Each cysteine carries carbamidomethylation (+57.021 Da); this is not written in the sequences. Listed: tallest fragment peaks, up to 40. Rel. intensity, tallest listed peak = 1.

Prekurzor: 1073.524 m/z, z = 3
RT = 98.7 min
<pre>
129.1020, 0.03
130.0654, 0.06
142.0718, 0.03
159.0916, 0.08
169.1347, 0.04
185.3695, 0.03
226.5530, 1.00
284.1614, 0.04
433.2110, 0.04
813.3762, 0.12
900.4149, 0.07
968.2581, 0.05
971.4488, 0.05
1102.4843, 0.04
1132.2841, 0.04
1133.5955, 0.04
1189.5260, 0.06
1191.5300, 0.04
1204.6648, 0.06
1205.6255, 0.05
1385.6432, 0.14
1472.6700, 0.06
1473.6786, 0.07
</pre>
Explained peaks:
y1-H2O	129.1020
W immonium	159.0916
internal SPV	284.1614
y6	813.3762
y7	900.4149
y8	971.4488
y9	1102.4843
b10	1133.5955
y10	1189.5260
y12	1385.6432
y13	1472.6700
y13 M+1	1473.6786
Putative IDs:
1) KMIDTLFNGLAVEQWSPVSMASPYYNEK, fairly confident, 90%
PTMs: none; Molecular formula: C146H220N34O44S2; Cleavages seen: 8 of 27; Source protein: Peptide/nickel transport system substrate-binding protein (SAMN02745226_00411, A0A1M7S0N2); Location: 338-365; Species: Fervidobacterium gondwanense

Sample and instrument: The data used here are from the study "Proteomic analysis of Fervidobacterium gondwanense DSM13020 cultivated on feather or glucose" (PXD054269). This one is from Fervidobacterium gondwanense DSM 13020. Recorded for this sample: strain: DSM 13020; genome: CP126501. Proteins were proteolysed with trypsin. Acquisition was done on Orbitrap Exploris 480.